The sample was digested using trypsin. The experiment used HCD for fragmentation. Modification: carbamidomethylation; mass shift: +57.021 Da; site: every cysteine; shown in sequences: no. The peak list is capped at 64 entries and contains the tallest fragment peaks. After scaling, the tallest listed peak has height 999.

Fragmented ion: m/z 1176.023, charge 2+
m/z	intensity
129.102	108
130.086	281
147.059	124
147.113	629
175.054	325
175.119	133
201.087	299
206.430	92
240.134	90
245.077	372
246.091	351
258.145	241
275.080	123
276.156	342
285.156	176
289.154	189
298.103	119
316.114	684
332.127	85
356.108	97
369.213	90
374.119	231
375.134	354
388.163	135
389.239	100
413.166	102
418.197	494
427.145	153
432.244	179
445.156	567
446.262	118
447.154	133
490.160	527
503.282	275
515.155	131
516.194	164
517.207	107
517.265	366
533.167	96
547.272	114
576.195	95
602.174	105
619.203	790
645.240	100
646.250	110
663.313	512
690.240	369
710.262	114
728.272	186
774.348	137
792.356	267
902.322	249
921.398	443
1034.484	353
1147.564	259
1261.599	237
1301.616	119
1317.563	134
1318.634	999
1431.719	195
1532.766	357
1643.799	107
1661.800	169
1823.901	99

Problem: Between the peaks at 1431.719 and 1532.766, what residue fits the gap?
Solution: The residue mass of threonine (T) is 101.048, which matches the gap of 101.047.

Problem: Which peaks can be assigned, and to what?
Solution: 129.102 (y1-H2O) | 130.086 (y1-NH3) | 147.059 (a1) | 147.113 (y1) | 175.054 (b1) | 201.087 (internal-AE) | 245.077 (internal-ED) | 246.091 (b2) | 258.145 (y2-H2O) | 275.080 (internal-CGG) | 276.156 (y2) | 285.156 (internal-IGN) | 298.103 (internal-AED-H2O) | 316.114 (internal-AED) | 356.108 (internal-EDE-H2O) | 374.119 (internal-EDE) | 375.134 (b3) | 388.163 (internal-CGGL) | 389.239 (y3) | 445.156 (internal-AEDE) | 446.262 (y4) | 490.160 (b4) | 503.282 (y5) | 619.203 (b5) | 663.313 (y6) | 690.240 (b6) | 774.348 (y7-H2O) | 792.356 (y7) | 902.322 (b8-H2O) | 921.398 (y8) | 1034.484 (y9) | 1147.564 (y10) | 1261.599 (y11) | 1301.616 (y12-NH3) | 1317.563 (b12) | 1318.634 (y12) | 1431.719 (y13) | 1532.766 (y14) | 1643.799 (y15-H2O) | 1661.800 (y15)

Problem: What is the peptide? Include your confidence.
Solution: [+43.0058]-MAEDEAETIGNLIEECGGLEK
Confidence in the match: 99%
Could also be: none close

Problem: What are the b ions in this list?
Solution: b1, b2, b3, b4, b5, b6 and b12.

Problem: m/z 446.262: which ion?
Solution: The ion y4 gives the peak at m/z 446.262; it corresponds to the last 4 residues (GLEK), charge 1+.